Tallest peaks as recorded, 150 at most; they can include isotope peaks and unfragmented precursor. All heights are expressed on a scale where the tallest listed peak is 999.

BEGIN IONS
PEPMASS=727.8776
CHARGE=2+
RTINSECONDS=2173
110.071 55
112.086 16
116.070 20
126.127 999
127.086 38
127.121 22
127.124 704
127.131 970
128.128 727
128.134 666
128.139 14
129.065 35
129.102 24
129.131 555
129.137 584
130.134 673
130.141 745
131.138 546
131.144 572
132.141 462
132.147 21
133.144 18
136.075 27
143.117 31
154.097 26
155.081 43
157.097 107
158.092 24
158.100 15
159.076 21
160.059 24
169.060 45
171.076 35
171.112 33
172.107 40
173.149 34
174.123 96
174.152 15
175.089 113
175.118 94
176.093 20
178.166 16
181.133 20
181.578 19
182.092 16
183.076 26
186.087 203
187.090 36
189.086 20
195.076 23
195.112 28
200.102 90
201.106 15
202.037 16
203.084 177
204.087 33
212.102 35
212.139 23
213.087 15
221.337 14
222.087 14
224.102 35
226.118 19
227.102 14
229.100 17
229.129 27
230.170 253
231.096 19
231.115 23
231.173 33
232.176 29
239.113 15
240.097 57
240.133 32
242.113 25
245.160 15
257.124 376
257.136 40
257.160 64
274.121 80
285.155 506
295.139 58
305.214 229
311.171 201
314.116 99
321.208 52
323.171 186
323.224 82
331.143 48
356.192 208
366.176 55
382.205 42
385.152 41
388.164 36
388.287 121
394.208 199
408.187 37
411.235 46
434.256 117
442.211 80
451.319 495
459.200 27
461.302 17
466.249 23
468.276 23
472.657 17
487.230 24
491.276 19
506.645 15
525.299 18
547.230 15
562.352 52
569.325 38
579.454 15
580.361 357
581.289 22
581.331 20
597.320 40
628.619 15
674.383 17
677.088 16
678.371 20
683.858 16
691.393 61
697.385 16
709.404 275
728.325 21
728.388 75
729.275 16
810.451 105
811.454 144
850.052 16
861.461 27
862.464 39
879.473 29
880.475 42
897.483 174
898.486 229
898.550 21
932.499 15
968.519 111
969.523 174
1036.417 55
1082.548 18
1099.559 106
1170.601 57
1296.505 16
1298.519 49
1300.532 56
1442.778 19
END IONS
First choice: VGQAMASTEEK[TMTpro] (confidence 0.99)
Modifications: a TMTpro tag on K11
Elemental formula: C54[13C]7H104N14[15N]2O22S
Precursor error: -0.1 ppm
Protein match: Dolichyl-diphosphooligosaccharide--protein glycosyltransferase subunit STT3A (Stt3a, P46978)
Location: 555-565
Organism: Mus musculus
Explained peaks: tag reporter 126.127, tag reporter 127.121, tag reporter 127.124, tag reporter 127.131, tag reporter 128.128, tag reporter 128.134, tag reporter 128.139, tag reporter 129.131, tag reporter 129.137, tag reporter 130.134, tag reporter 130.141, tag reporter 131.138, tag reporter 131.144, tag reporter 132.141, tag reporter 132.147, tag reporter 133.144, b2 157.097, b2 M+1 158.100, int. GQA 257.124, a3 257.160, int. AMA 274.121, b3 285.155, intact tag 305.214, int. QAM 331.143, b4 356.192, int. GQAM 388.164, y1 451.319, b5 487.230, y2-H2O 562.352, y2 580.361, y3-H2O 691.393, y3 709.404, y4 810.451, y5-H2O 879.473, y5 897.483, y6 968.519, y7 1099.559, y8 1170.601

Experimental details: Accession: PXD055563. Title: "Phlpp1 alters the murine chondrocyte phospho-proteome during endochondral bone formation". Sample organism: Mus musculus. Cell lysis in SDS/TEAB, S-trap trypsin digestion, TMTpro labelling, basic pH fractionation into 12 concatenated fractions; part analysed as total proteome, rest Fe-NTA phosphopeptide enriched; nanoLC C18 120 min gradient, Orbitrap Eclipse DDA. Conditions of this sample: material: chondrocytes; extract: total protein (unenriched); fraction: 11. Proteins were cut into peptides with trypsin.